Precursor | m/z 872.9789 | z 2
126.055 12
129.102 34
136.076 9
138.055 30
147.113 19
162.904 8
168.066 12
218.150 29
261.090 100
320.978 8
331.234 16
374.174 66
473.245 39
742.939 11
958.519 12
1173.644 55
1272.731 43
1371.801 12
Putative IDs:
* MEIVVSKDQVEGVIAK 65%
* MEIVVSKDQVEGVLAK 30%
The sequence fits with Ile and with Leu.
Neutral mass: 1743.943 Da
Assigned peaks, assuming the first: {"147.113": "y(1)", "218.150": "y(2)", "331.234": "y(3)", "958.519": "y(9)", "1173.644": "y(11)", "1272.731": "y(12)", "1371.801": "y(13)", "742.939": "y(14)^2", "261.090": "b(2)", "374.174": "b(3)", "473.245": "b(4)", "129.102": "y(1)-H2O"}

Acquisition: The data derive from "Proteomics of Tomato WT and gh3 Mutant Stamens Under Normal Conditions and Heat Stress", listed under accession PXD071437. The sample under study is from Solanum lycopersicum. Proteins were digested with trypsin. MS/MS acquired on Q Exactive.